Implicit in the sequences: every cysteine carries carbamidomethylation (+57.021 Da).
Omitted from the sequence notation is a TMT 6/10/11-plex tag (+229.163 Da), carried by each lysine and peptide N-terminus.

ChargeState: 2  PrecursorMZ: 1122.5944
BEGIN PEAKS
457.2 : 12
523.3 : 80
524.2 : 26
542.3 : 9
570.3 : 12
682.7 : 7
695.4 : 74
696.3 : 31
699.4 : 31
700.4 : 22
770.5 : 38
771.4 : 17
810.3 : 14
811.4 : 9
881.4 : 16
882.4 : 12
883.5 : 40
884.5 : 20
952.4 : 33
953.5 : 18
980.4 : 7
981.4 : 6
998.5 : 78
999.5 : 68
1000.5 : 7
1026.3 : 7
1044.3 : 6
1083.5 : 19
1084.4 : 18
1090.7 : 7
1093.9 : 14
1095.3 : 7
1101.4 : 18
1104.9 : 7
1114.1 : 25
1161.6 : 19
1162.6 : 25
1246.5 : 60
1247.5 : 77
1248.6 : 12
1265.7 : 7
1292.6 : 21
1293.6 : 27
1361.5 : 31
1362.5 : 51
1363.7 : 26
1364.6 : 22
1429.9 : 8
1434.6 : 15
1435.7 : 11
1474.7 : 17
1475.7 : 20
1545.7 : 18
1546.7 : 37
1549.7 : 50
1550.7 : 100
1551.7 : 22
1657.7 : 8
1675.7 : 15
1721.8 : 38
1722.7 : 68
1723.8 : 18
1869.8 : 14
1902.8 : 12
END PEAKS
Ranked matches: {"LNLEAIN[+0.9840]YMAADGDFK": "99%"}
Mods: deamidation on N7
Monoisotopic mass: 2243.1550 Da
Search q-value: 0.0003
Protein: Galectin-1 (LGALS1, P09382)
Location: 113-128
Precursor neutral mass: 2243.174 Da
Order not shown by the fragments: L1-N2, G13-D14, F15-K16
Annotation:
y2	523.3
b7	998.5
y4	695.4
y9	1246.5
b12	1549.7
b6	883.5
b14	1721.8
b5	770.5
y7	952.4
b4	699.4
y10	1361.5
y4 M+1	696.3
y2 M+1	524.2
b9	1292.6
b6 M+1	884.5
y8	1083.5
b8	1161.6
y7 M+1	953.5
y12	1545.7
y11	1474.7
b5 M+1	771.4
y6	881.4
b11	1434.6
y5	810.3
b2	457.2
b3	570.3
y6 M+1	882.4
b11 M+1	1435.7
a3 or y8^2	542.3
y13-NH3	1657.7
b7-H2O	980.4

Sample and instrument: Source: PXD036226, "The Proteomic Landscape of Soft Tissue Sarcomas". Organism(s): Homo sapiens. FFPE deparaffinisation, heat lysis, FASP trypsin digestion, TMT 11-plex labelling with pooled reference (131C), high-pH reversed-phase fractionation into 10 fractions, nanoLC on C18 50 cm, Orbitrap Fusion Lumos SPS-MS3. The protein sample was treated with trypsin for digestion. The mass spectrometer used was Orbitrap Fusion Lumos, with CID as the fragmentation method. Fragment m/z values are accurate only to about 0.5.